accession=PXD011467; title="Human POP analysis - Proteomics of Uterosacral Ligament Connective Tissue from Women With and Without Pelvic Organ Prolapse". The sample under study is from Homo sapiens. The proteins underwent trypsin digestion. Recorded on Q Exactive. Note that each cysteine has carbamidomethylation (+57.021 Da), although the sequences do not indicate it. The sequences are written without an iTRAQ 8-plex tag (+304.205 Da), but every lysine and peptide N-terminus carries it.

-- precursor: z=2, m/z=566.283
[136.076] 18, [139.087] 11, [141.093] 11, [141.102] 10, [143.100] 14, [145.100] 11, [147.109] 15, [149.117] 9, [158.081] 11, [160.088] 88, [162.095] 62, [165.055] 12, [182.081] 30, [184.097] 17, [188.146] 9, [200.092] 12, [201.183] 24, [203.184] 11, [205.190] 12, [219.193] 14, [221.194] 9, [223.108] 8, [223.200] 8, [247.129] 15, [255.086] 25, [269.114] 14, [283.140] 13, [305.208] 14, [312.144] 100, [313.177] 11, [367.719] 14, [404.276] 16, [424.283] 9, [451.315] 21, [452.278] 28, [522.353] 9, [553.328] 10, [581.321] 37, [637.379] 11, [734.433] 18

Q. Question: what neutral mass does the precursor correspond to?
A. Using (m/z − 1.00728) × 2, the mass is 1130.551 Da.

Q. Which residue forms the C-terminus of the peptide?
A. Tyrosine, i.e. Y.

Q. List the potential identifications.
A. FEPGQSY
Estimated confidence: 0.90

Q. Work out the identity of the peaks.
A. b2 = 581.321, y1 = 182.081, b1 = 452.278, immonium Y = 136.076, y2 = 269.114, a2 = 553.328, a1 = 424.283

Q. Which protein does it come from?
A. Collagen alpha-1(VI) chain (COL6A1, P12109), residues 653 to 659.

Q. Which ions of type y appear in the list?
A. y1 and y2.

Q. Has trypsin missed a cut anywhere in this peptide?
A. Missed cleavages: none.

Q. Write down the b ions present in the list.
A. b1 and b2.